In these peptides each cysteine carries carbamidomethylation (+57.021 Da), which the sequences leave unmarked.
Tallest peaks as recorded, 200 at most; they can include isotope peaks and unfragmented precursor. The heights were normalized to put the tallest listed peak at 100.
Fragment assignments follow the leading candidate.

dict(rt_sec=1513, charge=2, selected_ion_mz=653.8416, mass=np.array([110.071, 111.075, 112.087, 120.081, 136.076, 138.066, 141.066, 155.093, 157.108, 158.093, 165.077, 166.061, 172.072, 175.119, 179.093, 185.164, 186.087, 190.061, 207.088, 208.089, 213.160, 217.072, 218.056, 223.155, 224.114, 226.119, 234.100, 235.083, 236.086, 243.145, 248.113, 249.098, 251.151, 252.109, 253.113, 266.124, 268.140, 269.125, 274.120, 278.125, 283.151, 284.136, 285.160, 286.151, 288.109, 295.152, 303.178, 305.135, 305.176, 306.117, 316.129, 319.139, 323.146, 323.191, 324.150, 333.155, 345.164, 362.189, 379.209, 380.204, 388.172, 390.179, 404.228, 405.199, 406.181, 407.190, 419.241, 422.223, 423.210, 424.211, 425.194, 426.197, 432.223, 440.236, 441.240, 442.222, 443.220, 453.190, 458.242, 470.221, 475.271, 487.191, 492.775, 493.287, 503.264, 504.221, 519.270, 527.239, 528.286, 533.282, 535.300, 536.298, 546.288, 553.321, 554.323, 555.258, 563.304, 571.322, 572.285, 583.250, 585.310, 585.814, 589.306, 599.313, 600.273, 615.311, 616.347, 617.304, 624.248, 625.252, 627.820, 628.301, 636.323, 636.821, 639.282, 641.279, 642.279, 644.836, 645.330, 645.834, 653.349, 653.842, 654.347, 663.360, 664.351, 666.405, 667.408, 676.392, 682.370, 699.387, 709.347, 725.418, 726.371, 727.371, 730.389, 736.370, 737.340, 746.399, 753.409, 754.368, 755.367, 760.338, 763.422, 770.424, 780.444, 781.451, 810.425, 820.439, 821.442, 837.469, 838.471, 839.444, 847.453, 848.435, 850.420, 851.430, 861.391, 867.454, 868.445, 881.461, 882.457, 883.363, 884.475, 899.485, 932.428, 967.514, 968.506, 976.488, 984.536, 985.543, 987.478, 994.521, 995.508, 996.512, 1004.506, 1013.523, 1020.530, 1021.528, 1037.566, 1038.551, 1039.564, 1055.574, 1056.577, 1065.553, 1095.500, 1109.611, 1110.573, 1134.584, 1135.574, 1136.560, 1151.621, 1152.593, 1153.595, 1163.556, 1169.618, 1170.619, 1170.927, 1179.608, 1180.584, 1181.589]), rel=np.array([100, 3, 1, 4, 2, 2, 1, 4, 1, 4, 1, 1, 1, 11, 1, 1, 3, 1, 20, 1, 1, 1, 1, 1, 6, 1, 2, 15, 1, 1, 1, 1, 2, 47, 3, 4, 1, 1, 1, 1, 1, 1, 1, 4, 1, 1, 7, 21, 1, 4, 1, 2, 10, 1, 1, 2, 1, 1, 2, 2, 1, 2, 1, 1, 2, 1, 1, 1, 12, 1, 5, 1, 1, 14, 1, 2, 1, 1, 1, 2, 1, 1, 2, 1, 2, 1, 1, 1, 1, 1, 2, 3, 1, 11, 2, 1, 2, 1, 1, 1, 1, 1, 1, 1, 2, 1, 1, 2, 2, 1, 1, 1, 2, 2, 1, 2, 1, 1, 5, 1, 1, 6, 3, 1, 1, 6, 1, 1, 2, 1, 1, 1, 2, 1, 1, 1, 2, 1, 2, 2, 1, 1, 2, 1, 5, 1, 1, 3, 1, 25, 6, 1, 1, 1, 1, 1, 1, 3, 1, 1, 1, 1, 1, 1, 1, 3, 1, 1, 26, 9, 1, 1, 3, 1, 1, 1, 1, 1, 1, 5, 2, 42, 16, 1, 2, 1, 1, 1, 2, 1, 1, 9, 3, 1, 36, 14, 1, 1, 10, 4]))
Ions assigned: y1 (175.119), y2 (303.178), y3 (440.236), y4 (553.321), y5 (666.405), y6 (780.444), y7 (837.469), y7++ (419.241), y8 (984.536), y8++ (492.775), y9 (1055.574), y9++ (528.286), y10 (1169.618), y10++ (585.310), b2 (252.109), b3 (323.146), b5 (527.239), b6 (641.279), b7 (754.368), b8 (867.454), b9 (1004.506), y1-H2O (157.108), y1-NH3 (158.093), y2-NH3 (286.151), y3-H2O (422.223), y3-NH3 (423.210), y4-NH3 (536.298), y6-NH3 (763.422), y7-NH3 (820.439), y8-NH3 (967.514), y9-NH3 (1038.551), y10-NH3 (1152.593), b2-H2O (234.100), b2-NH3 (235.083), b3-H2O (305.135), b3-NH3 (306.117), b4-NH3 (453.190), b6-NH3 (624.248), b7-NH3 (737.340), b8-NH3 (850.420), b9-NH3 (987.478), a2 (224.114), a3 (295.152), a7 (726.371), p-H2O++ (644.836), p-NH3++ (645.330), p++ (653.842), GN internal (172.072), NA internal (186.087), IH-CO internal (223.155), IH internal (251.151), HQ internal (266.124), FGN internal (319.139), NAF internal (333.155), IHQ internal (379.209), NAFG internal (390.179), FGNI internal (432.223), immonium H (110.071), immonium R-NH3 (112.087), immonium F (120.081), immonium H isotope (111.075), b2-NH3 isotope (236.086), b2 isotope (253.113), b3 isotope (324.150), y3-NH3 isotope (424.211), y3 isotope (441.240), y4 isotope (554.323), y10++ isotope (585.814), b6-NH3 isotope (625.252), b6 isotope (642.279), p-NH3++ isotope (645.834), p++ isotope (654.347), y5 isotope (667.408), a7 isotope (727.371), b7 isotope (755.367), y6 isotope (781.451), y7-NH3 isotope (821.442), y7 isotope (838.471), b8-NH3 isotope (851.430), y8 isotope (985.543), y9 isotope (1056.577), y10-NH3 isotope (1153.595), y10 isotope (1170.619)
Sequences that fit:
1. HNAFGNIIHQR | near certain
Formula: C57H87N21O15; Calculated monoisotopic mass: 1305.6691 Da; Precursor neutral mass: 1305.669 Da

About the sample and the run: The sample: run type: standard. Fragmentation type: HCD. The peptides are synthetic standards.